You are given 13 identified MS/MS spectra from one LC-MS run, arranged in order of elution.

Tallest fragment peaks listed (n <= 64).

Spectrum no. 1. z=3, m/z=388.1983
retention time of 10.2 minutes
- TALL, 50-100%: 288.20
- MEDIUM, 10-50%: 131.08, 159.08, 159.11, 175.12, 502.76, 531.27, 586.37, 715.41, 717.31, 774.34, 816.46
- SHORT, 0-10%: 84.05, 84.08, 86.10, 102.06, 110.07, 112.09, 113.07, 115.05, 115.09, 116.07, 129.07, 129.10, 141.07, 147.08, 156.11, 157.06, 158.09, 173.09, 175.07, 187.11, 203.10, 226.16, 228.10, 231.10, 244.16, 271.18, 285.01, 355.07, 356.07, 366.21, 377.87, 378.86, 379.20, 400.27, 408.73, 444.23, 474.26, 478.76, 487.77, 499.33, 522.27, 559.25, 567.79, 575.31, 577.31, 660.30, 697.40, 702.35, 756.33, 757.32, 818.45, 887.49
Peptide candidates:
  TGGTDRTADIR 99%
Fragment annotation:
mz,ion
86.10,Imm-L/I
112.09,Imm-R-NH3
115.05,int GG
131.08,a2
141.07,b2-H2O
158.09,y1-NH3
159.08,b2
173.09,int TA
175.12,y1
271.18,y2-NH3
288.20,y2
366.21,y6^2+
502.76,y9^2+
522.27,y10-H2O^2+
531.27,y10^2+
575.31,y5
Apparently also in the isolation window: VSSATESVRPK (3+), giving b2 187.11, y2 244.16, y3 400.27, y4 499.33, y5 586.37, y6 715.41, y7 816.46, y8 887.49

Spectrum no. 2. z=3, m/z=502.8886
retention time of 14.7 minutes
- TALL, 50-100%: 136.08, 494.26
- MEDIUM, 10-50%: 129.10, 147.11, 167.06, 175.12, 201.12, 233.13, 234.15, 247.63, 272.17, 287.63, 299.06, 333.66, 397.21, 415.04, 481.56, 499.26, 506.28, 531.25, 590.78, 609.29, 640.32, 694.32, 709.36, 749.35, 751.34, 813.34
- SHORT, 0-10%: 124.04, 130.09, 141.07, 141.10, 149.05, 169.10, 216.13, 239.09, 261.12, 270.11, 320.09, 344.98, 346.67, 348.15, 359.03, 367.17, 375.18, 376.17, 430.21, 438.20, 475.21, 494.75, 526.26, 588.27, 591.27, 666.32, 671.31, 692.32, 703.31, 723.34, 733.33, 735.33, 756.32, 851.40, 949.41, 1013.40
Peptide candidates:
  TSRGEYGM(ox)DPYSK 99%
Fragment annotation:
mz,ion
129.10,y1-H2O
130.09,y1-NH3
136.08,Imm-Y
147.11,y1
216.13,y2-H2O
233.13,int PY-CO
234.15,y2
247.63,y4^2+
261.12,int PY
320.09,int GM(ox)D
348.15,int PYS
367.17,b7-H2O^2+
376.17,b7^2+
397.21,y3
430.21,int SRGE
481.56,prec-CH4SO^3+
494.26,y4
531.25,b5
591.27,y5-H2O
609.29,y5
666.32,a6
671.31,y12-CH4SO^2+
692.32,y6-CH4SO
694.32,b6
703.31,y12^2+
723.34,a7
733.33,b7-H2O
749.35,y7-CH4SO
751.34,b7
756.32,y6
813.34,y7
949.41,b9-CH4SO
1013.40,b9

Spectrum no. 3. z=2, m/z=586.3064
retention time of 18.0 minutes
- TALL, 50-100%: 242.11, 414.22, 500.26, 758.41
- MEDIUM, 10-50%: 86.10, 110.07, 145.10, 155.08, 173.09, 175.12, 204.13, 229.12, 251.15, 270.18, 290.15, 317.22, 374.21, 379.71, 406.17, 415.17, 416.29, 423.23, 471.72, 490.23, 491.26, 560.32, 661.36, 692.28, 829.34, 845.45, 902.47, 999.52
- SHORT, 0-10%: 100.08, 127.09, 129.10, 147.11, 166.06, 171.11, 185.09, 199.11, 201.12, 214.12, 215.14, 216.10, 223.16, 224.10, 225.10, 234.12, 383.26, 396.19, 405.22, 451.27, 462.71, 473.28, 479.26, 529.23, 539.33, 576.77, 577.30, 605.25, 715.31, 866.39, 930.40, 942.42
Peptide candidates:
  ATPGSPTSVGAAR 99%
Fragment annotation:
mz,ion
145.10,a2
155.08,b2-H2O
171.11,int TP-CO
173.09,b2
175.12,y1
185.09,int SP
199.11,int TP
224.10,int PGS-H2O
242.11,int PGS
374.21,y4
379.71,y8^2+
396.19,b5-H2O
414.22,y9-H2O^2+
423.23,y9^2+
473.28,y5
491.26,y11-H2O^2+
500.26,y11^2+
560.32,y6
577.30,prec-H2O^2+
661.36,y7
758.41,y8
845.45,y9
902.47,y10
999.52,y11
Apparently also in the isolation window: IDIHSDAEDR (2+), giving b2 229.12, y2 290.15, y4 490.23, y5 605.25, y6 692.28, y7 829.34, y8 942.42

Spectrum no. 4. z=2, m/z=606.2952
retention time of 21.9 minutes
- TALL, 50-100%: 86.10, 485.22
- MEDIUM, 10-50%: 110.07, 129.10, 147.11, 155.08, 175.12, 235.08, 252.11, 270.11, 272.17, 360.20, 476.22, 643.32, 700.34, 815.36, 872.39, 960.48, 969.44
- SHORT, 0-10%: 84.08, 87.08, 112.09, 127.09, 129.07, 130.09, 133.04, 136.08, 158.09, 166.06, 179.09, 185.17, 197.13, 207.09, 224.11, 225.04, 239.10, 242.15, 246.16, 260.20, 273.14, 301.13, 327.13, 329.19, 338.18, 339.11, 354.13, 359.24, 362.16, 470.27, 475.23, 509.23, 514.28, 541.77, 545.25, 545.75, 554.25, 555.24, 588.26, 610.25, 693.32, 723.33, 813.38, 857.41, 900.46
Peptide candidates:
  GALPGDGPADNAR as its M+1 isotope 90%
Fragment annotation:
mz,ion
86.10,Imm-L/I
112.09,Imm-R-NH3
127.09,int PG-CO
129.07,b2
155.08,int PG
158.09,y1-NH3
175.12,y1
242.15,b3
246.16,y2
270.11,int PGD
327.13,int PGDG
360.20,y3
475.23,y4
476.22,y10-H2O^2+
485.22,y10^2+
541.77,y11^2+
643.32,y6
700.34,y7
815.36,y8
872.39,y9
969.44,y10

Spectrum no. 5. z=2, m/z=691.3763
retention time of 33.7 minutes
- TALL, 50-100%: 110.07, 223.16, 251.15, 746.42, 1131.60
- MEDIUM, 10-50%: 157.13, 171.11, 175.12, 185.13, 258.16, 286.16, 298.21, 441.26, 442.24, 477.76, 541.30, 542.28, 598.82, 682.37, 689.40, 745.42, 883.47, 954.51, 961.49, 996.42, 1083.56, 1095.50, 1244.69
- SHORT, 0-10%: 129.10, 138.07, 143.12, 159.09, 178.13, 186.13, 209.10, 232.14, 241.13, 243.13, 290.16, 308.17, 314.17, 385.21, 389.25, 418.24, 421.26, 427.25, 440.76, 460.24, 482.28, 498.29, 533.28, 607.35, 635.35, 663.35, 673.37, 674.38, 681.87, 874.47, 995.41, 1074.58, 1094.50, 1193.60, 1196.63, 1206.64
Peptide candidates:
  HIGLSEAGVETIR 99%
Fragment annotation:
mz,ion
110.07,Imm-H
143.12,int IG-CO
171.11,int IG
175.12,y1
223.16,a2
251.15,b2
290.16,b3-H2O
308.17,b3
389.25,y3
421.26,b4
682.37,prec-H2O^2+
745.42,y7
874.47,y8
961.49,y9
1074.58,y10
1131.60,y11
1244.69,y12

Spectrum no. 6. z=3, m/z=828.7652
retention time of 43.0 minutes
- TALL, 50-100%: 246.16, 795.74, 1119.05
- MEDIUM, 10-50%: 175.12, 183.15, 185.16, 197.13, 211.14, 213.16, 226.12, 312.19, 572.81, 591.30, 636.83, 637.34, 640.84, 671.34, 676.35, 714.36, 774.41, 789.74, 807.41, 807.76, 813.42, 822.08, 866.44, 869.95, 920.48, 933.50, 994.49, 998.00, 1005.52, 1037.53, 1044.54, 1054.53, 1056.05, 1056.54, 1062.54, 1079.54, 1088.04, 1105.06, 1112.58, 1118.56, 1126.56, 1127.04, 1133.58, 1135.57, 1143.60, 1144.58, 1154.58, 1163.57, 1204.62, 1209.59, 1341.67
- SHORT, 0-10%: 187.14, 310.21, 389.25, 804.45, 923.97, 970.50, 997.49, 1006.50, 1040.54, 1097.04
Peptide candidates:
  VPLTSM(ox)TINAVHAAEETAGSVNKK 99%
Fragment annotation:
mz,ion
197.13,b2
310.21,b3
312.19,int PLT
389.25,y3
640.84,b12^2+
671.34,y13^2+
676.35,b13^2+
795.74,y23^3+
804.45,y8
813.42,y16^2+
869.95,y17^2+
920.48,y18^2+
933.50,y9
1005.52,y20-CH4SO^2+
1037.53,y20^2+
1044.54,b10
1062.54,y10
1088.04,y21^2+
1112.58,y22-CH4SO^2+
1133.58,y11
1135.57,y22-H2O^2+
1143.60,b11
1144.58,y22^2+
1204.62,y12
1341.67,y13

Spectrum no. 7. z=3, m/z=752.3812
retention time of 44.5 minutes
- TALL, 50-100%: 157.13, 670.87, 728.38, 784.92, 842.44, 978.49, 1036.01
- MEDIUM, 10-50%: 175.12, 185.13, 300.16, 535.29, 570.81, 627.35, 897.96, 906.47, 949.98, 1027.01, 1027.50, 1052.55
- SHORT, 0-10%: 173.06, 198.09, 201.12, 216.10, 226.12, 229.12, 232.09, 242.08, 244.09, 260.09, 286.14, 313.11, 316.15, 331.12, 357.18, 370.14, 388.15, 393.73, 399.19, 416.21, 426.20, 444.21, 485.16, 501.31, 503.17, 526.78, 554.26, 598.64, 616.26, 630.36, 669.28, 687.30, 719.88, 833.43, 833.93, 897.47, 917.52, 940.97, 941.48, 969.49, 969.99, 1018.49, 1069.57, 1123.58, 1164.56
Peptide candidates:
  ALDGSQDIDSLAPGERELAAAR 99%
Fragment annotation:
mz,ion
157.13,a2
173.06,int DG
175.12,y1
185.13,b2
198.09,int SQ-H2O
201.12,int SL
216.10,int SQ
226.12,int APG
229.12,int LD
242.08,int DGS-H2O
244.09,int QD
260.09,int DGS
286.14,int LDG
300.16,b3
313.11,int SQD-H2O
316.15,int IDS
331.12,int SQD
357.18,b4
388.15,int DGSQ
393.73,y7^2+
416.21,a5
426.20,b5-H2O
444.21,b5
501.31,y5
526.78,y10-NH3^2+
535.29,y10^2+
554.26,b6-H2O
570.81,y11^2+
627.35,y12^2+
630.36,y6
669.28,b7-H2O
670.87,y13^2+
687.30,b7
728.38,y14^2+
784.92,y15^2+
833.43,y16-H2O^2+
833.93,y16-NH3^2+
842.44,y16^2+
897.47,y17-H2O^2+
897.96,y17-NH3^2+
906.47,y17^2+
940.97,y18-H2O^2+
941.48,y18-H2O^2+ isotope
949.98,y18^2+
969.49,y19-H2O^2+
969.99,y19-H2O^2+ isotope
978.49,y19^2+
1027.01,y20-H2O^2+
1027.50,y20-NH3^2+
1036.01,y20^2+
1052.55,y10-NH3
1069.57,y10
1123.58,y11-NH3

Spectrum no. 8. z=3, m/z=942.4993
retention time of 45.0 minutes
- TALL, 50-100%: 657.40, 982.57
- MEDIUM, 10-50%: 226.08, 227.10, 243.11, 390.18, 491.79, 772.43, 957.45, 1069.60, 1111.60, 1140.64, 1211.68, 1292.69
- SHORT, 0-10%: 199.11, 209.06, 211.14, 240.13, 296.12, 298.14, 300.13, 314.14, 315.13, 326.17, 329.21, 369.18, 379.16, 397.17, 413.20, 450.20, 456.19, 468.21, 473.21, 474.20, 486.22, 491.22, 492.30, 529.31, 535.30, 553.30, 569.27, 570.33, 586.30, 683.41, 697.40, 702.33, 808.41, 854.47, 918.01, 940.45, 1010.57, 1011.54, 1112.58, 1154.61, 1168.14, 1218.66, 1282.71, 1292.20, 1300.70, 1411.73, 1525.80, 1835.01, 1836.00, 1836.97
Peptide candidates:
  NQFTLSDGKPLVNEAAASPLDPSAVRK 99%
Fragment annotation:
mz,ion
211.14,int PL
226.08,b2-NH3
243.11,b2
315.13,int NEA
326.17,int PLD
329.21,y6^2+
390.18,b3
413.20,int SPLD
473.21,b4-H2O
474.20,b4-NH3
491.22,b4
491.79,y9^2+
535.30,y10^2+
553.30,int PLVNE
586.30,b5-H2O
657.40,y6
772.43,y7
918.01,y18^2+
982.57,y9
1010.57,y20^2+
1069.60,y10
1111.60,y22^2+
1140.64,y11
1168.14,y23^2+
1211.68,y12
1218.66,y24^2+
1282.71,y13
1292.20,y25^2+
1300.70,b12
1525.80,y15
1835.01,y18
1836.00,y18 isotope

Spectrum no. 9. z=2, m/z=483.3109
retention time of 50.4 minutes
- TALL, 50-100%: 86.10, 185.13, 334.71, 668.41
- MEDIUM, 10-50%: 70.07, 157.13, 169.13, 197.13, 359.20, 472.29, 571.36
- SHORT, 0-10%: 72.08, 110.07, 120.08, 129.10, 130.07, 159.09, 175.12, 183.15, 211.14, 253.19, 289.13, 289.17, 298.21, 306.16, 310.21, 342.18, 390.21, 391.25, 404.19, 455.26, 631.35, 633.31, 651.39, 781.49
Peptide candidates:
  ALLPVLPSR 99%
Fragment annotation:
mz,ion
70.07,Imm-P
72.08,Imm-V
86.10,Imm-L/I
157.13,a2
169.13,int PV-CO
175.12,y1
183.15,int LP-CO
185.13,b2
197.13,int PV
211.14,int LP
298.21,b3
310.21,int LPV
334.71,y6^2+
342.18,y3-NH3
359.20,y3
391.25,y7^2+
455.26,y4-NH3
472.29,y4
571.36,y5
668.41,y6
781.49,y7

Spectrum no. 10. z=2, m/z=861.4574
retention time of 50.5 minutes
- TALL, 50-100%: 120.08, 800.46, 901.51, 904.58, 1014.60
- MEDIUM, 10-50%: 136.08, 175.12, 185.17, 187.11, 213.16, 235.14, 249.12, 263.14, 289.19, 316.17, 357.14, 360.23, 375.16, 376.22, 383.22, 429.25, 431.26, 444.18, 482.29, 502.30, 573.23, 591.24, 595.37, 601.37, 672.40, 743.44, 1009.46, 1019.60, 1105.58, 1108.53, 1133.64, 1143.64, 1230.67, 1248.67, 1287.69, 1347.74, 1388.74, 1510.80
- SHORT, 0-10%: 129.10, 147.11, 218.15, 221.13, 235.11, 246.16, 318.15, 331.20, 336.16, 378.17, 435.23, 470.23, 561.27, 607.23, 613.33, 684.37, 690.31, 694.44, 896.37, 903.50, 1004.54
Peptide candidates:
  VSFTGSEITGAAVAAAAAK 99%
Fragment annotation:
mz,ion
120.08,Imm-F
129.10,y1-H2O
147.11,y1
187.11,b2
218.15,y2
221.13,int FT-CO
235.11,int SF
249.12,int FT
289.19,y3
316.17,b3-H2O
318.15,int SFT-H2O
336.16,int SFT
360.23,y4
431.26,y5
435.23,b4
502.30,y6
561.27,b6-H2O
601.37,y7
672.40,y8
690.31,b7-H2O
743.44,y9
800.46,y10
901.51,y11
1014.60,y12
1143.64,y13
1230.67,y14
1287.69,y15
1388.74,y16

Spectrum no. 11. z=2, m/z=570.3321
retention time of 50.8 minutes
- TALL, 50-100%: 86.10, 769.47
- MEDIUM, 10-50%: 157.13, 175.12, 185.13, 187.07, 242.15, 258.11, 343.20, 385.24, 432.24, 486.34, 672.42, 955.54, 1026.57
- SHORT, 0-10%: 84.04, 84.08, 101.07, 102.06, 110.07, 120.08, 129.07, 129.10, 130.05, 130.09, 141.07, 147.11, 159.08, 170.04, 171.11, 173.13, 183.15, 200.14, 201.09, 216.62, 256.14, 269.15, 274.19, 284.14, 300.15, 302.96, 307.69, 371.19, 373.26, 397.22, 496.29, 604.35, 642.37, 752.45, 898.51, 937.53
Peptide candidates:
  IAGEPWIVVR 99%
Fragment annotation:
mz,ion
84.04,Imm-E-H2O
86.10,Imm-L/I
101.07,int AG-CO
102.06,Imm-E
129.07,int AG
157.13,a2
159.08,int GE-CO
175.12,y1
185.13,b2
187.07,int GE
242.15,b3
256.14,int PW-CO
258.11,int AGE
274.19,y2
284.14,int PW
343.20,a4
371.19,b4
373.26,y3
385.24,y6^2+
397.22,int PWI
486.34,y4
496.29,int PWIV
672.42,y5
752.45,y6-NH3
769.47,y6
898.51,y7
937.53,y8-H2O
955.54,y8
1026.57,y9

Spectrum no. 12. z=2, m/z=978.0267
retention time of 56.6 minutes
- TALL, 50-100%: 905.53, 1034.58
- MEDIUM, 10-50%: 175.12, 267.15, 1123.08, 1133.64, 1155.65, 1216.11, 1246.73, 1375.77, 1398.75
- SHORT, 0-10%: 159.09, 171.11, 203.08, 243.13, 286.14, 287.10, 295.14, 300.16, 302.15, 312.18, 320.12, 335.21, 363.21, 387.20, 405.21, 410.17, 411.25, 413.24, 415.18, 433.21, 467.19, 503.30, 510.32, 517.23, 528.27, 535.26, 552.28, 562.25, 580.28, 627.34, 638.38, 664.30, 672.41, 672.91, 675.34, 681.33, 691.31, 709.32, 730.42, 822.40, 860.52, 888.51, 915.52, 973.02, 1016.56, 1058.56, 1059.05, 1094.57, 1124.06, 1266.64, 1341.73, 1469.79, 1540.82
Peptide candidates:
  FFDGLELVEPGLQVVHR 99%
Fragment annotation:
mz,ion
171.11,int GL
175.12,y1
243.13,int LE
267.15,a2
286.14,int DGL
295.14,b2
300.16,int GLE
312.18,y2
320.12,int FDG
410.17,b3
411.25,y3
413.24,int GLEL
415.18,int DGLE
433.21,int FDGL
467.19,b4
552.28,a5
580.28,b5
638.38,y5
681.33,a6
691.31,b6-H2O
709.32,b6
822.40,b7
888.51,y8-NH3
905.53,y8
1016.56,y9-H2O
1034.58,y9
1133.64,y10
1246.73,y11
1375.77,y12

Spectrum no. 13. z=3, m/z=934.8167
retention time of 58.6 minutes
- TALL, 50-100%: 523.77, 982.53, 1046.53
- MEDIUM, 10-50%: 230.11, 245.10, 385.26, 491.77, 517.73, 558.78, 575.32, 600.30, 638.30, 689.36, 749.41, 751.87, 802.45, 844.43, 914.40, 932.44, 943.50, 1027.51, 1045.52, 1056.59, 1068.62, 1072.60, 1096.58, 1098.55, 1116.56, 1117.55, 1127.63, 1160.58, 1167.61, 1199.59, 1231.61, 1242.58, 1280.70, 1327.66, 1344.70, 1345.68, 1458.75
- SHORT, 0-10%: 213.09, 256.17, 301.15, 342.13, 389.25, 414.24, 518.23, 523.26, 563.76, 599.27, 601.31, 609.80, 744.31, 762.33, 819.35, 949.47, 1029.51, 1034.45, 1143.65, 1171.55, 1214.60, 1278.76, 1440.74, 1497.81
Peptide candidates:
  LGSPDEYGLLATQIIANPM(ox)LNGETIR 99%
Fragment annotation:
mz,ion
213.09,int PD
230.11,int TQ
245.10,int PM(ox)
301.15,int ATQ
342.13,int PDE
389.25,y3
414.24,int LATQ
491.77,y9-CH4SO^2+
523.77,y9^2+
575.32,y5
599.27,b6
689.36,y6
762.33,b7
802.45,y7
819.35,b8
932.44,b9
949.47,y8
982.53,y9-CH4SO
1027.51,b10-H2O
1029.51,y9-NH3
1045.52,b10
1046.53,y9
1096.58,y10-CH4SO
1098.55,b11-H2O
1116.56,b11
1160.58,y10
1167.61,y11-CH4SO
1199.59,b12-H2O
1231.61,y11
1280.70,y12-CH4SO
1327.66,b13-H2O
1344.70,y12
1345.68,b13
1440.74,b14-H2O
1458.75,b14

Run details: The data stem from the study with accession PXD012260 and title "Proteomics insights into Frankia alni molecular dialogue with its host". Species sampled: Frankia alni ACN14a. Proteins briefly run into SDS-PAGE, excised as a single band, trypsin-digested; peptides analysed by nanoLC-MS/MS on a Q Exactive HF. Conditions of this sample: strain: ACN14a. Cleavage enzyme: trypsin.